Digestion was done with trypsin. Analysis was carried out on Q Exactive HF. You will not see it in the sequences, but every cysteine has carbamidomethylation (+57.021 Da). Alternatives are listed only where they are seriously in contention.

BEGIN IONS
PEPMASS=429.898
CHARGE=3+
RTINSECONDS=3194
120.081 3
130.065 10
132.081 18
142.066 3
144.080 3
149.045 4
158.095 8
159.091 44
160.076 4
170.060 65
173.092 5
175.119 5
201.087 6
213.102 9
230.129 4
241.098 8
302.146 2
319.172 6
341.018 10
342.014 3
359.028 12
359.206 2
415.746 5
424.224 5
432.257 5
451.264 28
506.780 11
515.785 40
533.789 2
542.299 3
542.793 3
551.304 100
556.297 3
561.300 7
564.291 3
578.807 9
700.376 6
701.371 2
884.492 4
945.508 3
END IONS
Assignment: WAEALREISGR
ID confidence: 99%
PTMs: none | Formula: C56H90N18O17 | Calculated mass: 1286.6731 Da | Bonds covered: 9 of 10 | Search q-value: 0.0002 | Precursor neutral mass: 1286.672 Da
Assigned peaks:
158.095 y1-NH3
159.091 imm. W
173.092 AE-CO internal
175.119 y1
201.087 AE internal
230.129 a2
302.146 y3-NH3
319.172 y3
359.206 y6^2
415.746 y7^2
424.224 p-NH3^3
432.257 y4
451.264 y8^2
506.780 y9-H2O^2
515.785 y9^2
542.299 y10-H2O^2
542.793 y10-NH3^2
551.304 y10^2
561.300 y5
700.376 y6-NH3
884.492 y8-NH3